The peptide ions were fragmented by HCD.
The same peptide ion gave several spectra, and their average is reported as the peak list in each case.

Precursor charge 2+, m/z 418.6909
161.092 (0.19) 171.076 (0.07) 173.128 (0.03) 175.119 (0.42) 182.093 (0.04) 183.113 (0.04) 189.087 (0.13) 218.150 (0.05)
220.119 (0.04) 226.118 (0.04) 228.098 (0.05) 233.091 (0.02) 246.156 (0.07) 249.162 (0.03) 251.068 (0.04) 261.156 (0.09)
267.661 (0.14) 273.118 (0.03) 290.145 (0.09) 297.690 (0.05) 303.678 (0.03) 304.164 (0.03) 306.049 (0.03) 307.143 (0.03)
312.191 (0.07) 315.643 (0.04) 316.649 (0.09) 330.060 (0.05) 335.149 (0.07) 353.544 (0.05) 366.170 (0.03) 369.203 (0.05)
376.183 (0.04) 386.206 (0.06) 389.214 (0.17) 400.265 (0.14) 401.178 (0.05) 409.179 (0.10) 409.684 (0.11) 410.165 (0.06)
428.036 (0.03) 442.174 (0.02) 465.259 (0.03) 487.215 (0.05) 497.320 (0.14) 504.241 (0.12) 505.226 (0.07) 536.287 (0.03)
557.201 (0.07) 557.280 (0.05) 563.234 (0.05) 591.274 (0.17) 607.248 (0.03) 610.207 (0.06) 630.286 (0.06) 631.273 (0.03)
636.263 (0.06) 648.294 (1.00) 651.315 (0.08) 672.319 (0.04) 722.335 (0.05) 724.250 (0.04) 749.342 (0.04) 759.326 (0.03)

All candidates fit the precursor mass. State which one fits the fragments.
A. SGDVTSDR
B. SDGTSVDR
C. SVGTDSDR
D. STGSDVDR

D
In terms of matched b and y ions, the counts are 3 for A, 4 for B, 3 for C and 8 for D.

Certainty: confident
Fragment assignments:
| m/z | ion |
|---|---|
| 161.09 | a2 |
| 171.08 | b2-H2O |
| 175.12 | y1 |
| 189.09 | b2 |
| 228.10 | b3-H2O |
| 273.12 | y2-NH3 |
| 290.15 | y2 |
| 315.64 | y6-H2O^2+ |
| 366.17 | y7-H2O^2+ |
| 389.21 | y3 |
| 409.68 | precursor-H2O^2+ |
| 487.22 | y4-NH3 |
| 504.24 | y4 |
| 591.27 | y5 |
| 630.29 | y6-H2O |
| 631.27 | y6-NH3 |
| 648.29 | y6 |
| 749.34 | y7 |